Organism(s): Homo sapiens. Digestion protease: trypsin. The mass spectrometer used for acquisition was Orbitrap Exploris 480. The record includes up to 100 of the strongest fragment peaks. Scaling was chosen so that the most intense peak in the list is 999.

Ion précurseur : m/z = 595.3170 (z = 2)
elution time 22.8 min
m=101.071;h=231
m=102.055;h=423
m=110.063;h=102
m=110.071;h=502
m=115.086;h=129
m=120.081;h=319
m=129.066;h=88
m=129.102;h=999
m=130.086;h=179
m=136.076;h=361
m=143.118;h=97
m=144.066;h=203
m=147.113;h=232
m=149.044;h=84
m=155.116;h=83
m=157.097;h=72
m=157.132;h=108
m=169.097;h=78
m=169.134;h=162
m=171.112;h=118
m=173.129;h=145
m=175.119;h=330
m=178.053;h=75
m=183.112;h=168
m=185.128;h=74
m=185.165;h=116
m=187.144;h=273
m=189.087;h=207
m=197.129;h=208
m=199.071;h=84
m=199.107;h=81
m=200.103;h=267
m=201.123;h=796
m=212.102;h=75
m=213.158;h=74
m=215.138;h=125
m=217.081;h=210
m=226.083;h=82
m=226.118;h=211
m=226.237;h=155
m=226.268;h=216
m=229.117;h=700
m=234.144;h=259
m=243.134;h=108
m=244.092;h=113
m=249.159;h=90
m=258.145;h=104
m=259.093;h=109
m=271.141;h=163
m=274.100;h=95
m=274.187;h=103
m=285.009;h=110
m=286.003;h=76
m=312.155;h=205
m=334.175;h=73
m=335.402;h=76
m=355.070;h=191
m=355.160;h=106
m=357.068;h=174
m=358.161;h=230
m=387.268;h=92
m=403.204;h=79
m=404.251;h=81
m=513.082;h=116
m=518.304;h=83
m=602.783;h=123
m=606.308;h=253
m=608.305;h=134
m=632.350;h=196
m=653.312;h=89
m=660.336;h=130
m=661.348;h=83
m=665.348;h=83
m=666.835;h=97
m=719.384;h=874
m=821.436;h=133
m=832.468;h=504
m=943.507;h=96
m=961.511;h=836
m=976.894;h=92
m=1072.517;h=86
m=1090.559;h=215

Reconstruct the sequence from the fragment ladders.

The precursor appears at m/z 595.3170 with charge 2+; its neutral mass is 1188.619 Da.

Reading the y ions from the C-terminus, with water plus a proton (19.018) as the start:
y1 175.119: +156.101 = R
y2 274.187: +99.068 = V
y3 387.268: +113.081 = L/I
y4 518.304: +131.036 = M
y5 632.350: +114.046 = N
y6 719.384: +87.034 = S
y7 832.468: +113.084 = L/I
y8 961.511: +129.043 = tentatively E
y9 1090.559: +129.048 = E
Difference between MH+ and the last y ion: 99.07 = V

Reading the b ions from the N-terminus, with a proton (1.007) as the start:
b2 229.117: +228.110 = a gap that fits D + L/I, or E + V, or M + P (order open)
b3 358.161: +129.044 = tentatively E

Putting the steps together: VE[129.044]LSNMLVR. This is not a full sequence. L stands for leucine or isoleucine, which have the same mass.

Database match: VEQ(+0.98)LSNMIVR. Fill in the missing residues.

Q(+0.98) accounts for the 129.044 gap (calc. 129.043).
Calculated mass 1188.617 Da; observed 1188.619 Da.

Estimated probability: 99%
Peak identities: [(102.055, "immonium E"), (175.119, "y1"), (201.123, "a2"), (229.117, "b2"), (274.187, "y2"), (358.161, "b3"), (387.268, "y3"), (518.304, "y4"), (632.350, "y5"), (719.384, "y6"), (832.468, "y7"), (943.507, "y8-H2O"), (961.511, "y8"), (1090.559, "y9")]